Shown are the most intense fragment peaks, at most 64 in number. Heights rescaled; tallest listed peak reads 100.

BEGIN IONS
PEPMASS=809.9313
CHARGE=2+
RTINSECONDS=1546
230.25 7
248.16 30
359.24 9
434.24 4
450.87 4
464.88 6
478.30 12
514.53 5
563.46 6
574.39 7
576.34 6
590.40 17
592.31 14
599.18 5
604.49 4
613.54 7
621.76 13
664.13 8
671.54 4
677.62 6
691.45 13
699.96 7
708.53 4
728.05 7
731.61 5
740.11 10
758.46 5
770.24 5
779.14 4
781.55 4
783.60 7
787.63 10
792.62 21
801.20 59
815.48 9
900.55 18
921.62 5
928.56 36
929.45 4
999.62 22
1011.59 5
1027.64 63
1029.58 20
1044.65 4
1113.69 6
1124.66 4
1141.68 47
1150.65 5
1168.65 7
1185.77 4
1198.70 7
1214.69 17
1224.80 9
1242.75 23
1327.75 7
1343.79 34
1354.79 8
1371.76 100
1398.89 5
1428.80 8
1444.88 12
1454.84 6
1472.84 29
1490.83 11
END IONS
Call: GYGGVRPQIVNTETK
Assignment confidence: 99%
Modified residues: none
Formula: C70H115N21O23
Mass error: +0.4 ppm
Share of listed intensity explained: 78%
Cleavages seen: 12 of 14
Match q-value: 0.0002
Neutral mass: 1617.848 Da
Explained peaks: 230.25 y2-H2O; 248.16 y2; 359.24 y3-H2O; 434.24 b5; 478.30 y4; 574.39 y5-H2O; 590.40 b6; 592.31 y5; 671.54 y12^2; 691.45 y6; 699.96 y13^2; 781.55 y14^2; 801.20 prec-H2O^2; 815.48 b8; 900.55 a9; 928.56 b9; 929.45 b9 isotope; 999.62 a10; 1011.59 y9-H2O; 1027.64 b10; 1029.58 y9; 1113.69 a11; 1124.66 b11-NH3; 1141.68 b11; 1168.65 y10-NH3; 1185.77 y10; 1214.69 a12; 1224.80 b12-H2O; 1242.75 b12; 1343.79 a13; 1354.79 b13-NH3; 1371.76 b13; 1398.89 y13; 1444.88 a14; 1454.84 b14-H2O; 1472.84 b14

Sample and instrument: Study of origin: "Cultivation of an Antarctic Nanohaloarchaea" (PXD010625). Recorded for this sample: run type: fraction series; organism: Candidatus Nanohaloarchaeum antarcticus with Halorubrum lacusprofundi (enrichment co-culture); material: cells (whole cell protein extract); extract: SDS-PAGE gel slice, in-gel trypsin digest; fraction: gel slice 52-95 kDa. For digestion, trypsin was used. Data acquired on Orbitrap Fusion Lumos. The fragment scans are low resolution (about ±0.5 m/z).